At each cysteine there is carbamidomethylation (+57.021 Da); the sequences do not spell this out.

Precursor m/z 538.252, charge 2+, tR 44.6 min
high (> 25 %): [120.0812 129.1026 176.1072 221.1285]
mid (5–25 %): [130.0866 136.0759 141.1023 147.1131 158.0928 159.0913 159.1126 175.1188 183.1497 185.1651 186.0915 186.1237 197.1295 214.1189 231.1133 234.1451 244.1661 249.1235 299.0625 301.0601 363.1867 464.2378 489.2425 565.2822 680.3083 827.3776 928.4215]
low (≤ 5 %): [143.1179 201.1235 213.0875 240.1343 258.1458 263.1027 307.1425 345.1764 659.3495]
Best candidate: FTFDTTESK
Posterior probability: 99%
PTMs: none
Calculated monoisotopic mass: 1074.4870 Da
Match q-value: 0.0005
Neutral mass: 1074.489 Da
Residues the ladder does not order: none
Ion assignments:
m/z 147.1131: y1
m/z 234.1451: y2
m/z 363.1867: y3
m/z 464.2378: y4
m/z 565.2822: y5
m/z 680.3083: y6
m/z 827.3776: y7
m/z 928.4215: y8
m/z 249.1235: b2
m/z 129.1026: y1-H2O
m/z 130.0866: y1-NH3
m/z 345.1764: y3-H2O
m/z 231.1133: b2-H2O
m/z 221.1285: a2
m/z 263.1027: int. FD
m/z 120.0812: imm(F)

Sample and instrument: Cell pellets lysed by bead beating in TEAB/NaDOC/B-PER, TCA precipitation, reduction, alkylation, trypsin digestion, HLB SPE; nanoLC C18 (EASY-nLC 1200) with Q Exactive Plus Orbitrap, DDA top 10, label-free quantification. The sample: organism: Clostridium kluyveri-dominated enrichment culture; material: cell pellet; medium: mineral medium. Digested with trypsin. These are HCD spectra.